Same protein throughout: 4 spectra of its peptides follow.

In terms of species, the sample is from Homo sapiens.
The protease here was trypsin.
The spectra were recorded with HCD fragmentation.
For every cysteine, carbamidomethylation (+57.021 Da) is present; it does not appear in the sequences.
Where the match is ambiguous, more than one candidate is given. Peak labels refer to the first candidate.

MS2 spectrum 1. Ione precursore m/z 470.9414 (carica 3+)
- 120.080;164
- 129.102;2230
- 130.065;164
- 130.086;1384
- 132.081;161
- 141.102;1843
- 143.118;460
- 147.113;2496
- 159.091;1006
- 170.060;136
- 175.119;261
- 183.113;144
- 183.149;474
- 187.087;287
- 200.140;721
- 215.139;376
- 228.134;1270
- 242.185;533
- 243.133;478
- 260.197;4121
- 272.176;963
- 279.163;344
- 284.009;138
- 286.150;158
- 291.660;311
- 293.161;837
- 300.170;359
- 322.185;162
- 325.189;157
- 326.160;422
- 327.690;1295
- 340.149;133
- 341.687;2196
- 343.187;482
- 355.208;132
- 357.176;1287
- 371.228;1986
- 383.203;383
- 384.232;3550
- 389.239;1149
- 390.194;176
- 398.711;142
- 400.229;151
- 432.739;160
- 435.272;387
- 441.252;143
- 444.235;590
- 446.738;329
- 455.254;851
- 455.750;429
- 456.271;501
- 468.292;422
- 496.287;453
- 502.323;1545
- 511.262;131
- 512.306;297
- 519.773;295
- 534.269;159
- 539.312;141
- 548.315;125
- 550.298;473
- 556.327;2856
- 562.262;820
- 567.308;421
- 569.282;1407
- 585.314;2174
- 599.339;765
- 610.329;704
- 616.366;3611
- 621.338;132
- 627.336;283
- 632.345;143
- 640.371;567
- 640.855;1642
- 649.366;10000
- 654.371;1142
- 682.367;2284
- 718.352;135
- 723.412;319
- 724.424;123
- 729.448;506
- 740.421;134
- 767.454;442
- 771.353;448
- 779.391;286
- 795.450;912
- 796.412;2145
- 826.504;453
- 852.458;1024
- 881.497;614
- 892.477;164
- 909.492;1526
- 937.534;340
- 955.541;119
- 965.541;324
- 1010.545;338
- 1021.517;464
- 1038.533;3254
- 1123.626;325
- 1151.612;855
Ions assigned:
649.366: y10++
260.197: y2
616.366: y5
556.327: y9++
147.113: y1
682.367: b5
129.102: y1-H2O
341.687: b5++
585.314: b4
371.228: y3-H2O
640.855: y10-NH3++
502.323: y4
909.492: b7
569.282: int WREP
130.086: y1-NH3
357.176: int NIE
228.134: int LN
389.239: y3
654.371: a5
159.091: immonium W
272.176: a2
795.450: b6
1151.612: b9
455.254: b7++
293.161: b4++
599.339: y5-NH3
200.140: int LN-CO
881.497: a7
242.185: y2-H2O
729.448: y6
456.271: b3
343.187: int WR
243.133: int IE
496.287: int REPL
826.504: y7
767.454: a6
567.308: b4-H2O
383.203: int REP
215.139: int IE-CO
300.170: b2
937.534: y8-H2O
446.738: b7-NH3++
1123.626: a9
286.150: int RE
325.189: int PLN
955.541: y8
Putative peptide: IWREPLNIELK
Confidence: near certain, 99%

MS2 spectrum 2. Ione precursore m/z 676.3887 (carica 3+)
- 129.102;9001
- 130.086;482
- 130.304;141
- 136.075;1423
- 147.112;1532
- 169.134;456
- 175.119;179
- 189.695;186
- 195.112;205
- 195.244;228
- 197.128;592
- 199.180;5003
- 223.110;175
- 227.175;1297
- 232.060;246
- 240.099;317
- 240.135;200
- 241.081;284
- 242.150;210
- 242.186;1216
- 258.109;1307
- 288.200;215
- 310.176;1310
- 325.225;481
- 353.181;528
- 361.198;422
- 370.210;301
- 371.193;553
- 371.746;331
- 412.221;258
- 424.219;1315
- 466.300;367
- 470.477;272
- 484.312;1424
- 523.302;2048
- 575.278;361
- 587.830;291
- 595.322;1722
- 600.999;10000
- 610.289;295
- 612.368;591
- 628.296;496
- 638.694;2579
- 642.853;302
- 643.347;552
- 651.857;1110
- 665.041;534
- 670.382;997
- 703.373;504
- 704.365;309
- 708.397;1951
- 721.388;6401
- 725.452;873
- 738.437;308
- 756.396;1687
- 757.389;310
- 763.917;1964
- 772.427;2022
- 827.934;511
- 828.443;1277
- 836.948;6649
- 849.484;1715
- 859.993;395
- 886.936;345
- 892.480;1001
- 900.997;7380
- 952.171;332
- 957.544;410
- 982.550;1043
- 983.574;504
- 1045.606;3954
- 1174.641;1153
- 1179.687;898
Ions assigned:
600.999: y15+++
129.102: y1-H2O
900.997: y15++
836.948: y14++
721.388: y6
199.180: a2
1045.606: y9
638.694: y16+++
523.302: y9++
772.427: y13++
763.917: y13-NH3++
708.397: y12++
849.484: y7
147.112: y1
484.312: b4
136.075: immonium Y
424.219: y3
310.176: y2
258.109: int EQ
227.175: b2
828.443: y14-NH3++
242.186: int LK
1174.641: y10
651.857: y11++
982.550: b8
892.480: y15-NH3++
670.382: p-H2O+++
725.452: b6
197.128: int PV
612.368: b5
371.193: int EQI
643.347: y11-NH3++
353.181: int EQI-H2O
827.934: y14-H2O++
703.373: y6-H2O
130.086: y1-NH3
325.225: int PVK
169.134: b3-H2O++
361.198: y6++
957.544: y16++
466.300: b4-H2O
240.099: int EQ-H2O
704.365: y6-NH3
642.853: y11-H2O++
370.210: int QIQ
587.830: y10++
412.221: int PTVN
242.150: int QI
Putative peptide: LLKEQIQEPVKPTVNYK
Confidence: near certain, 99%

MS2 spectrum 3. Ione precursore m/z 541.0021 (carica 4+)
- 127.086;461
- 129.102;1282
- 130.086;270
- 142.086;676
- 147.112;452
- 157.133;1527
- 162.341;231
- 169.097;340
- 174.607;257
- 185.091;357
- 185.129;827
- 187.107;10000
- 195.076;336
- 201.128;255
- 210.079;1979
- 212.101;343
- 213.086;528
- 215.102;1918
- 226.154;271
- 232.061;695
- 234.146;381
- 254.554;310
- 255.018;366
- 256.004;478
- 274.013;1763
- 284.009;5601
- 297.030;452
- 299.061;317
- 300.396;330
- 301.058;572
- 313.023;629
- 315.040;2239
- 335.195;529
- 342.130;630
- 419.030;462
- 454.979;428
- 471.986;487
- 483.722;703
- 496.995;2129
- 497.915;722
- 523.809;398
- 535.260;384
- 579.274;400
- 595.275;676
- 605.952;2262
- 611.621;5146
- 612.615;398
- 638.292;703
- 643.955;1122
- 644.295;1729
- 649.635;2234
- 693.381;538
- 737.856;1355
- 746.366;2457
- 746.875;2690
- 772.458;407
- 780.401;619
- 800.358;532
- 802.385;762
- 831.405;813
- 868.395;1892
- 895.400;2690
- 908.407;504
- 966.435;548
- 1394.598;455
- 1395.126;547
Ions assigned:
187.107: a2
611.621: y16+++
895.400: b8
746.366: y13++
649.635: y17+++
215.102: b2
868.395: y15++
737.856: y13-NH3++
129.102: y1-H2O
802.385: y14-NH3++
497.915: y13+++
342.130: int PDE
780.401: y7
693.381: y6
335.195: y3
213.086: int PD
908.407: y16-NH3++
147.112: y1
579.274: y15+++
234.146: y2
185.091: int PD-CO
212.101: int NP
226.154: int PK
130.086: y1-NH3
Putative peptide: DVNPDEPKEENNSTKETSK
Confidence: near certain, 99%

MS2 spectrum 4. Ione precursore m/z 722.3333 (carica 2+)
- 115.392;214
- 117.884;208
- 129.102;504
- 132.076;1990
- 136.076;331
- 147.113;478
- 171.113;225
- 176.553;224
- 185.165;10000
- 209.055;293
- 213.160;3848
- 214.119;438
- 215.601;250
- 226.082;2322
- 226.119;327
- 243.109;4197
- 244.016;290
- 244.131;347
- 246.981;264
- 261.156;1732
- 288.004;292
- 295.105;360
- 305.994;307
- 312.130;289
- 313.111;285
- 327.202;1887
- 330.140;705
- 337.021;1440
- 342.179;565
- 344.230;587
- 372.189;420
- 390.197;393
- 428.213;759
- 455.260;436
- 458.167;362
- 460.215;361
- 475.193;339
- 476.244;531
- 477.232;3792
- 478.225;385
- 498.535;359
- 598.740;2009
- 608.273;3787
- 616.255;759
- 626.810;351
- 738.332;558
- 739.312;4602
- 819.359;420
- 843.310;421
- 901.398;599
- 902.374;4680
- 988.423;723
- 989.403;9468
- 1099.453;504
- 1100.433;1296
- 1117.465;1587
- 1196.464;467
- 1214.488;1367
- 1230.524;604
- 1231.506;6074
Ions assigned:
185.165: a2
989.403: y8
1231.506: y10
902.374: y7
739.312: y6
243.109: int NQ
213.160: b2
477.232: y4
608.273: y5
327.202: b3
261.156: y2
1117.465: y9
1214.488: y10-NH3
1100.433: y9-NH3
616.255: y10++
330.140: int NQS
342.179: int VNQ
129.102: y1-H2O
1099.453: y9-H2O
147.113: y1
214.119: int VN
455.260: b4
372.189: y3-H2O
390.197: y3
244.131: y2-NH3
136.076: immonium Y
312.130: int NQS-H2O
Putative peptide: LVNQSYMMSQ[+0.9840]NK
Confidence: very likely, 95%

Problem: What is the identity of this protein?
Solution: Zinc finger B-box domain-containing protein 1 (ZBBX, A8MT70).

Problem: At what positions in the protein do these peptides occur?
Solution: LVNQSYMMSQNK (75-86), LLKEQIQEPVKPTVNYK (101-117), DVNPDEPKEENNSTKETSK (195-213), IWREPLNIELK (301-311).

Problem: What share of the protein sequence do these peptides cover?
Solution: They cover 59 of 800 residues (7%).